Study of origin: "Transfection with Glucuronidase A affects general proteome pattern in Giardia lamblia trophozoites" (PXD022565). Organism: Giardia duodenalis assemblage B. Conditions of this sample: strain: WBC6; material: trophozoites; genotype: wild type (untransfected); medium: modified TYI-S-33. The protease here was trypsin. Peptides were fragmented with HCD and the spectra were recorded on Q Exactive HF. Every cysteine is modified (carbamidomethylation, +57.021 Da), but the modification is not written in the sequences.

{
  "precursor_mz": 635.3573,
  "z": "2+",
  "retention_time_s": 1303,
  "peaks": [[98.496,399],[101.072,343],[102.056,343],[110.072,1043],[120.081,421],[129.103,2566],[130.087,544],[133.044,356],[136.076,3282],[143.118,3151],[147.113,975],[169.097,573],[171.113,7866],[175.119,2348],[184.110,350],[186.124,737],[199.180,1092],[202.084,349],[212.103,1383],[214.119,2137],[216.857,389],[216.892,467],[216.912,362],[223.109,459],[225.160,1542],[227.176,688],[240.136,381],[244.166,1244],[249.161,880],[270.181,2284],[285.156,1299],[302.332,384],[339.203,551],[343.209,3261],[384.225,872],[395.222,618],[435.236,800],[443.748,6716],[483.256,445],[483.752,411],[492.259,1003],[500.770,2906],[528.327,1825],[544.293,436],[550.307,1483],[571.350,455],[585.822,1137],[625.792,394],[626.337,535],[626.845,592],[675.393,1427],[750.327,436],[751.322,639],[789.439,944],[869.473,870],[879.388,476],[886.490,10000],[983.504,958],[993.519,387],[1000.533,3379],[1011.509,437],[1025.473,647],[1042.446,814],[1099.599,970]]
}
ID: VAVNPNFGKPAR
P(correct): 99%
Mods: none; Chemical formula: C57H92N18O15; Monoisotopic mass: 1268.6990 Da; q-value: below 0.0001; Precursor neutral mass: 1268.700 Da; Order not fixed by the main ion series: G8-K9, P10-A11
Annotation:
120.081 → immonium F
143.118 → a2
169.097 → int PA
171.113 → b2
175.119 → y1
184.110 → int NP-CO
186.124 → int GK
212.103 → int NP
214.119 → int VN
270.181 → b3
285.156 → int AVN
343.209 → y3
384.225 → b4
395.222 → y7++
435.236 → y8-NH3++
443.748 → y8++
492.259 → y9-NH3++
500.770 → y9++
528.327 → y5
550.307 → y10++
585.822 → y11++
626.845 → p-NH3++
675.393 → y6
789.439 → y7
886.490 → y8
983.504 → y9-NH3
1000.533 → y9
1099.599 → y10